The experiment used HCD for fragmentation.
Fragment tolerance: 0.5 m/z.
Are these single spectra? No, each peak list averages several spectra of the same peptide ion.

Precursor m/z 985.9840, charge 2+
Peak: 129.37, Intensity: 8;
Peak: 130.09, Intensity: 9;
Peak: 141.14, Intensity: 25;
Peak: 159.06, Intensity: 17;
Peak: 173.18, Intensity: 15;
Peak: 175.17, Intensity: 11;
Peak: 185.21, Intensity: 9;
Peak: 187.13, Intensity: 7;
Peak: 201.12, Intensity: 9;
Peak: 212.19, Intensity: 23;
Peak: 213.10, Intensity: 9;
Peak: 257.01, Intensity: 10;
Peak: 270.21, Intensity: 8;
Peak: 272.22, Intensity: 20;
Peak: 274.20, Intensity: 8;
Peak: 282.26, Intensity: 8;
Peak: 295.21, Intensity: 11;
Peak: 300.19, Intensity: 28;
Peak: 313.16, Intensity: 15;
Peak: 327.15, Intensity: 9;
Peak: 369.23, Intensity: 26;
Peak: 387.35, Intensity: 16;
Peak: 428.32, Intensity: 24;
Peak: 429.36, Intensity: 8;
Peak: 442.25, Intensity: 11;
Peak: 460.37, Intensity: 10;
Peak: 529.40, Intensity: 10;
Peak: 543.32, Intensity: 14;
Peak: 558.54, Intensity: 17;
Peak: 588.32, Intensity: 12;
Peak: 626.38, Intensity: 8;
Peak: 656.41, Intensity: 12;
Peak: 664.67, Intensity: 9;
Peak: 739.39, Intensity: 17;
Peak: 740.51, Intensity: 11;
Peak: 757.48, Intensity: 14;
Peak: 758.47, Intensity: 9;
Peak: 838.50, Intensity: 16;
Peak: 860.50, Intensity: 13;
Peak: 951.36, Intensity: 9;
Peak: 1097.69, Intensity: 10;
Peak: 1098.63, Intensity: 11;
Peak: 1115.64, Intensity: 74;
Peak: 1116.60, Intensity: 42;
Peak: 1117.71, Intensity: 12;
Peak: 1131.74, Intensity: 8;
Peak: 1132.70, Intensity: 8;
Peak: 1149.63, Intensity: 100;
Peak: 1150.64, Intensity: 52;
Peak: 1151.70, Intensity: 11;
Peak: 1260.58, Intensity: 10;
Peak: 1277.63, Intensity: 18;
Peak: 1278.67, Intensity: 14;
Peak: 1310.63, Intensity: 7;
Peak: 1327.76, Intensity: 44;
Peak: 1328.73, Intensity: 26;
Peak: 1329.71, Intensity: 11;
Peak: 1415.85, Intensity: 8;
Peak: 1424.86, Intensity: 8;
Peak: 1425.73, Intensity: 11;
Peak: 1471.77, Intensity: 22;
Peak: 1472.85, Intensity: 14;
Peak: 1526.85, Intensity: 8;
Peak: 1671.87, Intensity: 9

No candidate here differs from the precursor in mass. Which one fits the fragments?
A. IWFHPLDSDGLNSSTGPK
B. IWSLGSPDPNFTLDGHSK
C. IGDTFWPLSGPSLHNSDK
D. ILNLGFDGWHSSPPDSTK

B
Compare the matched b and y ions: 3 for A, 12 for B, 2 for C and 3 for D.

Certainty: confident
Fragment assignments: 428.32 -> y4 | 543.32 -> y5 | 656.41 -> y6 | 757.48 -> y7 | 1115.64 -> y10 | 558.54 -> y10 2+ | 1327.76 -> y12 | 664.67 -> y12 2+ | 1471.77 -> y14 | 1671.87 -> y16 | 300.19 -> b2 | 387.35 -> b3 | 130.09 -> y1-NH3 | 739.39 -> y7-H2O | 1097.69 -> y10-H2O | 1098.63 -> y10-NH3 | 1310.63 -> y12-NH3 | 282.26 -> b2-H2O | 369.23 -> b3-H2O | 626.38 -> b6-H2O | 838.50 -> b8-H2O | 1526.85 -> b14-NH3 | 272.22 -> a2 | 529.40 -> a5 | 159.06 -> imm. W | 429.36 -> y4 isotope | 1116.60 -> y10 isotope | 1328.73 -> y12 isotope | 1472.85 -> y14 isotope